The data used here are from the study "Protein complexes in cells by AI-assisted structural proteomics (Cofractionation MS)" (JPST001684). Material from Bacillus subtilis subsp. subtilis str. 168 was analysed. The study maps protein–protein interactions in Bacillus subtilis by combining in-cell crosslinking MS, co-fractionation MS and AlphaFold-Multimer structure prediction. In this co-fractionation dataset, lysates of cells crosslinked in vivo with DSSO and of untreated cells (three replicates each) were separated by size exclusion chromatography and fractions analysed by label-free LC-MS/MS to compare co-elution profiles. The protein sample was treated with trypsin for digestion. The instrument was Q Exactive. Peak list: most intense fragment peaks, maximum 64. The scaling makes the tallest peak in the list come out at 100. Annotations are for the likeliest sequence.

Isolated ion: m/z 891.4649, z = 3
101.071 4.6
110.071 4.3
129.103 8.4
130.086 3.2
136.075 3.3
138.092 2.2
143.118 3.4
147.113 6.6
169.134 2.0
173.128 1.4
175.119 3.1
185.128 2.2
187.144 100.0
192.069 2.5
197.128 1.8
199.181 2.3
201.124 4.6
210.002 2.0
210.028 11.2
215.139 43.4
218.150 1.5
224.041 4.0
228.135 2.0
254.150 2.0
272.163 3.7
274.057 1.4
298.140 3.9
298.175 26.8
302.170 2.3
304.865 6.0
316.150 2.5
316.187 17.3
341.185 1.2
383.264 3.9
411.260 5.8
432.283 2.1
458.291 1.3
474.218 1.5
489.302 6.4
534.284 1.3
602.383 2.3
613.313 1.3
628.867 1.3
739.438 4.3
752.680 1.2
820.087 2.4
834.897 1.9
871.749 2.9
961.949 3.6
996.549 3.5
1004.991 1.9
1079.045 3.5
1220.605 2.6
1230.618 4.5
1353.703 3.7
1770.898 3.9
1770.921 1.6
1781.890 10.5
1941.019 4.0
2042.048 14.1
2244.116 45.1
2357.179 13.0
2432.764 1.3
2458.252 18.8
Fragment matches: 147.113 (y1); 218.150 (y2); 432.283 (y4); 489.302 (y5); 602.383 (y6); 739.438 (y7); 996.549 (y9); 1353.703 (y12); 1770.898 (y16); 1941.019 (y18); 2042.048 (y19); 1079.045 (y20²⁺); 2244.116 (y21); 2357.179 (y22); 2458.252 (y23); 820.087 (y23³⁺); 215.139 (b2); 316.187 (b3); 129.103 (y1-H2O); 130.086 (y1-NH3); 201.124 (y2-NH3); 1220.605 (y23-H2O²⁺); 197.128 (b2-H2O); 298.175 (b3-H2O); 411.260 (b4-H2O); 613.313 (b6-H2O); 187.144 (a2); 185.128 (internal IA); 228.135 (internal GIG); 254.150 (internal TGI-H2O); 272.163 (internal TGI); 298.140 (internal ISD-H2O); 302.170 (internal TIS); 316.150 (internal ISD); 474.218 (internal TKDE); 101.071 (Imm-Q); 110.071 (Imm-H)
Match: TLTISDTGIGMTKDELEQHLGTIAK (secure)
Formula: C114H194N30O41S | Calculated monoisotopic mass: 2671.3738 Da | Error: -0.4 ppm | Matched intensity: 82% | Bond coverage: 15 of 24 | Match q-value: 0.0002 | Taxon: Bacillus subtilis | Order taken from the database: T1-L2, G8-I9, G10-K13, D14-L16, E17-Q18, T22-I23